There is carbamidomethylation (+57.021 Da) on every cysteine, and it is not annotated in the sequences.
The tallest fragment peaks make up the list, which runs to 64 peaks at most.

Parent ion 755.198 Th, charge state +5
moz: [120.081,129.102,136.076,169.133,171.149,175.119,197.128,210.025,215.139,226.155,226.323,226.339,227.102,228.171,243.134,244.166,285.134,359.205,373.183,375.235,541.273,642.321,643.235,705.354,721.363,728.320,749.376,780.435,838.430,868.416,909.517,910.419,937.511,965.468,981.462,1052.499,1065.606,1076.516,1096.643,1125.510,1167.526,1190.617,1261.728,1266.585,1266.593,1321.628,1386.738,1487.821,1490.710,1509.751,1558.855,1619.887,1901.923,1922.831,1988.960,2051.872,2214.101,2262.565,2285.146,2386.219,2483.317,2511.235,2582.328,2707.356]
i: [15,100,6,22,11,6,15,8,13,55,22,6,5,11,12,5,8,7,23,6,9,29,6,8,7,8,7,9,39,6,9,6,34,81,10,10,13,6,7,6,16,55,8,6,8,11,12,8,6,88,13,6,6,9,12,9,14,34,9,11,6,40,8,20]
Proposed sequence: RTDPATPVVKPVPEAPKSGEAEEPVPKPYSQDLSR (confident)
Modifications: none | Formula: C166H267N45O55 | Theoretical neutral mass: 3770.9479 Da | Matched intensity: 52% | Protein: Protein bassoon (Bsn, O88778) | Protein positions: 638-672 | Stretches of unproven order: R1-D3, P4-A5, P7-V9, P11-V12, P13-E14, P16-K17, G19-E23, P24-V25, P26-K27, S30-D32, L33-S34
Identified fragments: [(136.076, "imm. Y"), (169.133, "internal PV-CO"), (175.119, "y1"), (197.128, "internal PV"), (226.155, "internal KP"), (227.102, "internal PE"), (228.171, "internal VK"), (373.183, "b3"), (375.235, "y3"), (541.273, "b5"), (642.321, "b6"), (705.354, "y6"), (721.363, "b7-H2O"), (868.416, "y7"), (909.517, "a9"), (937.511, "b9"), (965.468, "y8"), (1065.606, "b10"), (1190.617, "y10"), (1261.728, "b12"), (1386.738, "y12"), (1487.821, "b14"), (1558.855, "b15"), (1901.923, "y17"), (1988.960, "y18"), (2214.101, "y20"), (2285.146, "y21"), (2386.219, "b23"), (2511.235, "y23"), (2582.328, "b25"), (2707.356, "y25")]

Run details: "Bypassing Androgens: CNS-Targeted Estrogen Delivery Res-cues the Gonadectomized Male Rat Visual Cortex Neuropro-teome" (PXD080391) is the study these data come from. Derived from Rattus norvegicus. Recorded for this sample: strain: Brown Norway; material: visual cortex. Digest: trypsin. The measurements were made on Orbitrap Exploris 480.